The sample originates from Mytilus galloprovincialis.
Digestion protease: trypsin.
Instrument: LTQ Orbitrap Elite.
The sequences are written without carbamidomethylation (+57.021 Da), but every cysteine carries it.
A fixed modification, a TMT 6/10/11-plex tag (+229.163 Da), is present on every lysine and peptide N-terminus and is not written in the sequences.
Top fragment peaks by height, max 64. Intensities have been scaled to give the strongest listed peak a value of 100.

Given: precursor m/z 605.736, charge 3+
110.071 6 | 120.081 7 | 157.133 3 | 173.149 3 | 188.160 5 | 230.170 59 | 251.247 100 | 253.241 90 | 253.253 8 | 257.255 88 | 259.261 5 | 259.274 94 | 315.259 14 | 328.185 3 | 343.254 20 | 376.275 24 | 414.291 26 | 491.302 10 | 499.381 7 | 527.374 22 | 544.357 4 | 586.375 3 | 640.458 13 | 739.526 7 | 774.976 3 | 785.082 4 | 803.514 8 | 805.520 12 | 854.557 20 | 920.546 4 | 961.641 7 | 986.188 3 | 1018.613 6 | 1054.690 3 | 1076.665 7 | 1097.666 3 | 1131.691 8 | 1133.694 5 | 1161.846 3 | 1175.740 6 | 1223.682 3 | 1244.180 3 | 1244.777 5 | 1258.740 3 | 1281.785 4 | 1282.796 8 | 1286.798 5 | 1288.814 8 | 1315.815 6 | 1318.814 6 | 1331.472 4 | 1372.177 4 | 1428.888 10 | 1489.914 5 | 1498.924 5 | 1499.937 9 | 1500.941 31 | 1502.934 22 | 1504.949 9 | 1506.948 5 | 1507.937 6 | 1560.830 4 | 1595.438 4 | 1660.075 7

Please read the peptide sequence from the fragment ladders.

The precursor ion (m/z 605.736, charge 3+) has a neutral mass of 1814.186 Da.

Series: y; read from: C-terminus; start: water plus a proton (19.018):
y1 376.275: +357.257 = K(+229.16)
y2 491.302: +115.027 = D
y4 961.641: +470.339 = a gap that could be K(+229.16) + L/I
y5 1076.665: +115.024 = D
y6 1175.740: +99.075 = V
y7 1288.814: +113.074 = L/I
Step from the last y ion to MH+: 526.38 = a gap that this step does not resolve

Starting from a proton (1.007), the b series reads from the N-terminus:
b1 343.254: +342.247 = L/I with the terminal +229.16
b2 414.291: +71.037 = A
b3 527.374: +113.083 = L/I
b4 640.458: +113.084 = L/I
b5 739.526: +99.068 = V
b6 854.557: +115.031 = D

The steps fix LALLVD(470.339 Da)DK, where a mass stands for residues that they leave open. L = Leu or Ile.

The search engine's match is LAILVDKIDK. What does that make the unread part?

470.339: K[TMT6plex]I, 470.342 by calculation
Peptide mass: 1814.185 Da (calculated).

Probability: 0.99
Peak annotations: 230.17 [tag ion]; 315.26 [a1]; 328.19 [LVD internal]; 343.25 [b1]; 376.28 [y1]; 414.29 [b2]; 491.30 [y2]; 499.38 [a3]; 527.37 [b3]; 586.38 [y3-H2O]; 640.46 [b4]; 739.53 [b5]; 854.56 [b6]; 961.64 [y4]; 1076.67 [y5]; 1175.74 [y6]; 1288.81 [y7]